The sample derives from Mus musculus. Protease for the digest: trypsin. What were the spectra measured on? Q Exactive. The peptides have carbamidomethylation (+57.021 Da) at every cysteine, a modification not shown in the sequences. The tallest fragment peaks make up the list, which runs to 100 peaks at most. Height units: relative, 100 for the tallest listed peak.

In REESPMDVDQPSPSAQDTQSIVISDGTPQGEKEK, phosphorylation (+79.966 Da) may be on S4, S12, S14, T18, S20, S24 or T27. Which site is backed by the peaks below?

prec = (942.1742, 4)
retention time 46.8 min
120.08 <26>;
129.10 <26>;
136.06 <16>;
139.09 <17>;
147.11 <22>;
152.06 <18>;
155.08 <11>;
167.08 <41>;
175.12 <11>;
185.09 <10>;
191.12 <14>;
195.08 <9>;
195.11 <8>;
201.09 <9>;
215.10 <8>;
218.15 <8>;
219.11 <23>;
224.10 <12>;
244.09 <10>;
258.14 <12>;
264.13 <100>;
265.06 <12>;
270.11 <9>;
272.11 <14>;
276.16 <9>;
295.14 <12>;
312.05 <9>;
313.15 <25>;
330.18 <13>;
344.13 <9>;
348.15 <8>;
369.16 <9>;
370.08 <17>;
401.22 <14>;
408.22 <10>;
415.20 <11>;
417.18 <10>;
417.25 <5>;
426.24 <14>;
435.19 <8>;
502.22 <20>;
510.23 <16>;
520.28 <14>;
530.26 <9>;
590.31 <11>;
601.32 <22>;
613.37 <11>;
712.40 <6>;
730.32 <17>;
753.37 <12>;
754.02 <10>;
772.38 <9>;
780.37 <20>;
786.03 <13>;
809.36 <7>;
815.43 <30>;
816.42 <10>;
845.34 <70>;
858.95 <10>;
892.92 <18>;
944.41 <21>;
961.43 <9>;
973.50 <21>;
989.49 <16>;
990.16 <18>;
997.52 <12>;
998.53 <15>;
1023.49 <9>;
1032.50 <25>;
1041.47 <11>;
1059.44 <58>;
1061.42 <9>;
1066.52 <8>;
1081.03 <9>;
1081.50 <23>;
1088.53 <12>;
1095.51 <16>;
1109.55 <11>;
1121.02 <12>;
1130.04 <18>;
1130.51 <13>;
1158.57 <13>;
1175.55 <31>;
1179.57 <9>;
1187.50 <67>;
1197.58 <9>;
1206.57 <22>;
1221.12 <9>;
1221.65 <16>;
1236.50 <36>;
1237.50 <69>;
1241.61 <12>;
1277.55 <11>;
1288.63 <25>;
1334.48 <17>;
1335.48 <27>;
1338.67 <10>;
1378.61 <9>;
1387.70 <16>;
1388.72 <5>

S12 is the site: REESPMDVDQPS[+79.9663]PSAQDTQSIVISDGTPQGEKEK. Putting the modification on S12 matches y22+++ at 772.38 and y21++ at 1109.55; putting it on S14 does not. y22+++ at 772.38 and y21++ at 1109.55 can be matched with the modification on S12, but not with it on T18. Judged by b7+ at 845.34, b9+ at 1059.44 and b10+ at 1187.50, the fit is to S12 and not to S4.

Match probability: 85%
Competing matches: REESPMDVDQPSPS[+79.9663]AQDTQSIVISDGTPQGEKEK 5%
What each peak is (first sequence):
- y1+, 147.11
- y2+, 276.16
- y5+, 590.31
- y7+, 815.43
- y7++, 408.22
- y9+, 973.50
- y10+, 1088.53
- y11+, 1175.55
- y12+, 1288.63
- y13+, 1387.70
- y21++, 1109.55
- y22+++, 772.38
- b3+, 415.20
- b4+, 502.22
- b6+, 730.32
- b7+, 845.34
- b8+, 944.41
- b9+, 1059.44
- b10+, 1187.50
- y1-H2O+, 129.10
- y2-H2O+, 258.14
- PMD internal, 344.13